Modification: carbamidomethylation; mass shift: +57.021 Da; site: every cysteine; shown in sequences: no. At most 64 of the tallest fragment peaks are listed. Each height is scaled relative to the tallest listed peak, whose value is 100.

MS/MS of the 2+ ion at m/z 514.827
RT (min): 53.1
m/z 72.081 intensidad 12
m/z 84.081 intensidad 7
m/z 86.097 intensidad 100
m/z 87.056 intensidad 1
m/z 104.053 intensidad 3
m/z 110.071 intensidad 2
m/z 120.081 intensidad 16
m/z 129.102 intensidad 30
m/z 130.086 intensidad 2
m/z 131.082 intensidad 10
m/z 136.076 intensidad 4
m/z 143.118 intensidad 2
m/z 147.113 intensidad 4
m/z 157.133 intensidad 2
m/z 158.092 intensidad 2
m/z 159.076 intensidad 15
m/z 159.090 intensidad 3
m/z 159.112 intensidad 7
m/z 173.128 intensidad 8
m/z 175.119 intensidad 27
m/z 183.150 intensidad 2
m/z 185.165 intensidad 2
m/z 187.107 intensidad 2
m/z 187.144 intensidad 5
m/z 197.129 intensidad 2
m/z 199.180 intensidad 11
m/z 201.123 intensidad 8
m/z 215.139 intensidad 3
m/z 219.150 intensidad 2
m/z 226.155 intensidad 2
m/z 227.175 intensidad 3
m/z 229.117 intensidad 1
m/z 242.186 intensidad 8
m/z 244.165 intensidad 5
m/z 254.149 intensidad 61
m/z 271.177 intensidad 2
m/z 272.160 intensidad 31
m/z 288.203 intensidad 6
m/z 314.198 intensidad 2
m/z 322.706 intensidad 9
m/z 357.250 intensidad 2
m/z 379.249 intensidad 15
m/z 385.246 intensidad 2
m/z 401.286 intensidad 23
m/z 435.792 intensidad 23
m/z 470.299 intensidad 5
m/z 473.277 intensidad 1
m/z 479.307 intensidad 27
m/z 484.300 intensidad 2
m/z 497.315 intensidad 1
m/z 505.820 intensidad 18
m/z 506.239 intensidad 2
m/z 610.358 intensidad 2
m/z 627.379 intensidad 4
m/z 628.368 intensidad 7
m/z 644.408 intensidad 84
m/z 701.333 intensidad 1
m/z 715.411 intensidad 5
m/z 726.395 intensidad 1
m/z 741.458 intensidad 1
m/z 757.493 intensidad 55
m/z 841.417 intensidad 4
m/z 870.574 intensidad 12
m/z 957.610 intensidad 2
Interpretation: ASLLKDIIR
Estimated confidence: high
Could also be: none
Mods: none
Elemental formula: C46H85N13O13
Matched intensity: 82%
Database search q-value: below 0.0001
Source protein: Eukaryotic translation initiation factor 3 subunit A (100116055, A0A7M7GFH7)
Taxon: Nasonia vitripennis
Precursor neutral mass: 1027.639 Da
Order not fixed by the main ion series: K5-D6
Fragment matches:
m/z 72.081 intensidad 12 <?>
m/z 84.081 intensidad 7 <imm. K-NH3>
m/z 86.097 intensidad 100 <imm. L/I>
m/z 87.056 intensidad 1 <?>
m/z 104.053 intensidad 3 <?>
m/z 110.071 intensidad 2 <?>
m/z 120.081 intensidad 16 <?>
m/z 129.102 intensidad 30 <?>
m/z 130.086 intensidad 2 <?>
m/z 131.082 intensidad 10 <a2>
m/z 136.076 intensidad 4 <?>
m/z 143.118 intensidad 2 <?>
m/z 147.113 intensidad 4 <?>
m/z 157.133 intensidad 2 <?>
m/z 158.092 intensidad 2 <y1-NH3>
m/z 159.076 intensidad 15 <b2>
m/z 159.090 intensidad 3 <?>
m/z 159.112 intensidad 7 <?>
m/z 173.128 intensidad 8 <int(SL-CO)>
m/z 175.119 intensidad 27 <y1>
m/z 183.150 intensidad 2 <?>
m/z 185.165 intensidad 2 <?>
m/z 187.107 intensidad 2 <?>
m/z 187.144 intensidad 5 <?>
m/z 197.129 intensidad 2 <?>
m/z 199.180 intensidad 11 <int(LL-CO)>
m/z 201.123 intensidad 8 <int(SL)>
m/z 215.139 intensidad 3 <?>
m/z 219.150 intensidad 2 <?>
m/z 226.155 intensidad 2 <?>
m/z 227.175 intensidad 3 <int(LL)>
m/z 229.117 intensidad 1 <int(DI)>
m/z 242.186 intensidad 8 <int(LK)>
m/z 244.165 intensidad 5 <a3>
m/z 254.149 intensidad 61 <b3-H2O>
m/z 271.177 intensidad 2 <y2-NH3>
m/z 272.160 intensidad 31 <b3>
m/z 288.203 intensidad 6 <y2>
m/z 314.198 intensidad 2 <y5-NH3^2>
m/z 322.706 intensidad 9 <y5^2>
m/z 357.250 intensidad 2 <a4>
m/z 379.249 intensidad 15 <y6^2>
m/z 385.246 intensidad 2 <b4>
m/z 401.286 intensidad 23 <y3>
m/z 435.792 intensidad 23 <y7^2>
m/z 470.299 intensidad 5 <y8-H2O^2>
m/z 473.277 intensidad 1 <?>
m/z 479.307 intensidad 27 <y8^2>
m/z 484.300 intensidad 2 <?>
m/z 497.315 intensidad 1 <?>
m/z 505.820 intensidad 18 <precursor-H2O^2>
m/z 506.239 intensidad 2 <?>
m/z 610.358 intensidad 2 <b6-H2O>
m/z 627.379 intensidad 4 <y5-NH3>
m/z 628.368 intensidad 7 <b6>
m/z 644.408 intensidad 84 <y5>
m/z 701.333 intensidad 1 <?>
m/z 715.411 intensidad 5 <?>
m/z 726.395 intensidad 1 <?>
m/z 741.458 intensidad 1 <?>
m/z 757.493 intensidad 55 <y6>
m/z 841.417 intensidad 4 <?>
m/z 870.574 intensidad 12 <y7>
m/z 957.610 intensidad 2 <y8>

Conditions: In terms of species, the sample is from Nasonia vitripennis. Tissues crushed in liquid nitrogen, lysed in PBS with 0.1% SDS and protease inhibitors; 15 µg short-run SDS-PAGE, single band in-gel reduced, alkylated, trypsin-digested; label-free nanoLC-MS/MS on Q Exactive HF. Protein digestion was performed with trypsin. The instrument was Q Exactive HF.